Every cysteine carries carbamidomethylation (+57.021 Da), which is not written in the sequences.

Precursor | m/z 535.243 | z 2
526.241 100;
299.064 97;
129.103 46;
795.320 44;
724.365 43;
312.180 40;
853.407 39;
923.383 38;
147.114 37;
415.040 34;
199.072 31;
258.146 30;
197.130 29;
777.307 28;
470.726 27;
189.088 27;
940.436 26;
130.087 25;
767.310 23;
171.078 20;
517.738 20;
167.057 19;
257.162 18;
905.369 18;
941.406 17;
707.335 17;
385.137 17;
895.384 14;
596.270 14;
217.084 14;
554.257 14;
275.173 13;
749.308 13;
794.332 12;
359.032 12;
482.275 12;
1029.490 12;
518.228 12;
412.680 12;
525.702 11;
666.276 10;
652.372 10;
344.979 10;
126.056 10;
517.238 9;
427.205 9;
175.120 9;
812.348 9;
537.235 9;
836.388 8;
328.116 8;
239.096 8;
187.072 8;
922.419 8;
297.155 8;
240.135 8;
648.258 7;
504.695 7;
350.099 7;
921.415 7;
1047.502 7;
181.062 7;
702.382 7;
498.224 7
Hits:
* ESEGLQEQK + a sodium ion in place of a proton (+21.982 Da) (site open) [90%]
Species: Homo sapiens
Peak annotations:
526.241 100 precursor-H2O 2+;
299.064 97 ?;
129.103 46 y1-H2O;
795.320 44 b7;
724.365 43 ?;
312.180 40 ?;
853.407 39 y7;
923.383 38 b8;
147.114 37 y1;
415.040 34 ?;
199.072 31 b2-H2O;
258.146 30 y2-NH3;
197.130 29 ?;
777.307 28 b7-H2O;
470.726 27 y8 2+;
189.088 27 a2;
940.436 26 y8;
130.087 25 y1-NH3;
767.310 23 ?;
171.078 20 ?;
517.738 20 ?;
167.057 19 ?;
257.162 18 y2-H2O;
905.369 18 b8-H2O;
941.406 17 ?;
707.335 17 ?;
385.137 17 ?;
895.384 14 a8;
596.270 14 ?;
217.084 14 b2;
554.257 14 ?;
275.173 13 y2;
749.308 13 ?;
794.332 12 ?;
359.032 12 ?;
482.275 12 ?;
1029.490 12 ?;
518.228 12 ?;
412.680 12 ?;
525.702 11 ?;
666.276 10 b6;
652.372 10 ?;
344.979 10 ?;
126.056 10 ?;
517.238 9 ?;
427.205 9 y7 2+;
175.120 9 ?;
812.348 9 ?;
537.235 9 ?;
836.388 8 y7-NH3;
328.116 8 ?;
239.096 8 ?;
187.072 8 ?;
922.419 8 ?;
297.155 8 ?;
240.135 8 ?;
648.258 7 b6-H2O;
504.695 7 ?;
350.099 7 b3-H2O;
921.415 7 ?;
1047.502 7 ?;
181.062 7 ?;
702.382 7 y6;
498.224 7 ?

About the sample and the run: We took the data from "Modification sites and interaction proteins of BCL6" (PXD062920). The sample was obtained from Homo sapiens. Sample conditions: material: BCL6 immunocomplex gel band; extract: BCL6 immunoprecipitation, in-gel trypsin digest; treatment: bait: BCL6. The proteins were cleaved with trypsin. The fragmentation method was HCD, and the measurements were made on Orbitrap Fusion Lumos.